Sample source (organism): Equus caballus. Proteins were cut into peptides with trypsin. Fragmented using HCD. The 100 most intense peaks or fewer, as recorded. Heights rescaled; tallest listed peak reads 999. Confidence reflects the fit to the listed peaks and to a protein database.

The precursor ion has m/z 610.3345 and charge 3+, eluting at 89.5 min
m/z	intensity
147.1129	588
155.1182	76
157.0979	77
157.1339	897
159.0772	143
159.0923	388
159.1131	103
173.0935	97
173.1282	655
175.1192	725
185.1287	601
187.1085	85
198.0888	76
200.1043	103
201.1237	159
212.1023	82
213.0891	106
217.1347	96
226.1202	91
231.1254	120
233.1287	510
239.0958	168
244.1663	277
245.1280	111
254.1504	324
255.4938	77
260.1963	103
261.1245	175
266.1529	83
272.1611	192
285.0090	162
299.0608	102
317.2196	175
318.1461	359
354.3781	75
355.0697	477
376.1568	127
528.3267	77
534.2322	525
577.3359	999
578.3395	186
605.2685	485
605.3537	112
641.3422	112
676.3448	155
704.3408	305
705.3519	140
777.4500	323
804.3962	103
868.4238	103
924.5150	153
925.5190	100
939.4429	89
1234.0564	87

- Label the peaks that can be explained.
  [(577.34, "y5"), (157.13, "a2"), (185.13, "b2"), (147.11, "y1"), (318.15, "int(PYG)"), (254.15, "b3-H2O"), (777.45, "y7"), (244.17, "a3"), (272.16, "b3"), (578.34, "y5 M+1"), (317.22, "y3"), (924.52, "y8"), (641.34, "y12++"), (159.11, "y3++"), (260.20, "y2"), (925.52, "y8 M+1")]

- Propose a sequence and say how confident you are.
  IASLYGGDKFSLPYGIK 99%

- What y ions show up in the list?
  y1, y2, y3, y5, y7, y8 and y12.

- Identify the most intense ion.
  For m/z 577.3359, the assignment is y5: the last 5 residues (PYGIK), charge 1+.

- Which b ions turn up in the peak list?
  b2 and b3.

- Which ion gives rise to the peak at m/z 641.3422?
  m/z 641.3422 = y12++; the last 12 residues (GGDKFSLPYGIK), charge 2+.